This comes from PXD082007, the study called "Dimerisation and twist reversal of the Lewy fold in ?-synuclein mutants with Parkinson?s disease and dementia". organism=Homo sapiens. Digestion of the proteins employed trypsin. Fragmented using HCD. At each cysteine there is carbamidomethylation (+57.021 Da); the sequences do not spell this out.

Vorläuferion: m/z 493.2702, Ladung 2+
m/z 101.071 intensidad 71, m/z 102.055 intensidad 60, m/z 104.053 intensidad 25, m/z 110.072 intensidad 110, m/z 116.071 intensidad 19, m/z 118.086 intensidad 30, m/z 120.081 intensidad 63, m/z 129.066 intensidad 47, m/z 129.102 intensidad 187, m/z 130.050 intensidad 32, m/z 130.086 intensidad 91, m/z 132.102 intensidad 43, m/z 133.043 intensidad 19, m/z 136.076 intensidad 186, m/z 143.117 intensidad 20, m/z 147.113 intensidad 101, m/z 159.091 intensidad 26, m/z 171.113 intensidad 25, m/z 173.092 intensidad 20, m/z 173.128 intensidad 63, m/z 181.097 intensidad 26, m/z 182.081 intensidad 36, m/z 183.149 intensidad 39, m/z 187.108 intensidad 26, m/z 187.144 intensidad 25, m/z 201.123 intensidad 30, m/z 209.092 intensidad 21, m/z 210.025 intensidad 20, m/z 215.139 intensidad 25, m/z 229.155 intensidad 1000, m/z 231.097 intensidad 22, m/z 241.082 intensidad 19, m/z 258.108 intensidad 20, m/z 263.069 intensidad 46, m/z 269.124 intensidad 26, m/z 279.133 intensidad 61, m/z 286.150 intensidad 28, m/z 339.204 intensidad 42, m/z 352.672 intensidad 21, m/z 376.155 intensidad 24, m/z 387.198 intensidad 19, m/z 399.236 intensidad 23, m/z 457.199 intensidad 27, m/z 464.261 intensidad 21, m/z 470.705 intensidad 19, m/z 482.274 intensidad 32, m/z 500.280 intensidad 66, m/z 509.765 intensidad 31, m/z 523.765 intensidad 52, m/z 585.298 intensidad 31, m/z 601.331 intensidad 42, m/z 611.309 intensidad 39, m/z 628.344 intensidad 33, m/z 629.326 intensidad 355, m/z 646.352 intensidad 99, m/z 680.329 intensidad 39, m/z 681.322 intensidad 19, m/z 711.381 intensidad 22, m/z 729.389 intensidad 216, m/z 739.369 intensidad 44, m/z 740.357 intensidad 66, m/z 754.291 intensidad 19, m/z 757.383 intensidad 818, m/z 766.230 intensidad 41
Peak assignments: 132.102 is y1 +L | 229.155 is y2 +P | 286.150 is b2 +ER | 399.236 is b3 +I | 500.280 is b4 +T | 629.326 is b5 +E | 757.383 is b6 +Q | 339.204 is y3-H2O | 269.124 is b2-NH3 | 482.274 is b4-H2O | 611.309 is b5-H2O | 739.369 is b6-H2O | 740.357 is b6-NH3 | 102.055 is a1 | 601.331 is a5 | 729.389 is a6 | 187.144 is int. IT-CO | 215.139 is int. IT | 231.097 is int. TE | 258.108 is int. EQ | 101.071 is immonium Q
Putative peptide: ERITEQPL - almost certain
Mods: none | Molecular formula: C42H72N12O15 | Backbone bonds with an ion: 6 of 7 | Species: Homo sapiens | Neutral mass: 984.526 Da | Peptide ends: one end was not made by the enzyme